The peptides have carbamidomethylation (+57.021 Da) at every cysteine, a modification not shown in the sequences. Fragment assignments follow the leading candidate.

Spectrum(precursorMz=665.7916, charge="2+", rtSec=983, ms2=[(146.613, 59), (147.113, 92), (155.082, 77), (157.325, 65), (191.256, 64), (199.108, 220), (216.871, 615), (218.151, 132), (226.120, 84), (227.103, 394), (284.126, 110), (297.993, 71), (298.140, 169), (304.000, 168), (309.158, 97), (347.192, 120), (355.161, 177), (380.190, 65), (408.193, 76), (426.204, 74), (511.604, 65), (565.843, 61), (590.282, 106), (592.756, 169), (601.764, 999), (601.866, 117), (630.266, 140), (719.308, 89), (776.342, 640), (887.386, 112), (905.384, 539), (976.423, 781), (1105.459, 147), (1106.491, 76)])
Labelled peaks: 147.113 [y1 +K], 218.151 [y2 +A], 347.192 [y3 +E], 590.282 [y5 +QD], 776.342 [y7 +GE], 905.384 [y8 +E], 976.423 [y9 +A], 1105.459 [y10 +E], 601.764 [y11++ +P], 630.266 [y12++ +G], 226.120 [b3 +AGP], 355.161 [b4 +E], 426.204 [b5 +A], 887.386 [y8-H2O], 592.756 [y11-H2O++], 408.193 [b5-H2O], 155.082 [internal-GP], 199.108 [internal-PE-CO], 227.103 [internal-PE], 284.126 [internal-GPE], 298.140 [internal-PEA]
Peptide call: AGPEAEGEQDEAK - confident
Mass error: +0.1 ppm
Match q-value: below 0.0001
Species: Bos taurus
Residues whose order the peaks leave open: G7-E8, Q9-D10

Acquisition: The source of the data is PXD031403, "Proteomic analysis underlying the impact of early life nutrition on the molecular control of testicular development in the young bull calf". The specimen is from Bos taurus. Sample conditions: material: testes parenchyma. Digest: trypsin. Recorded with HCD fragmentation (instrument: Q Exactive).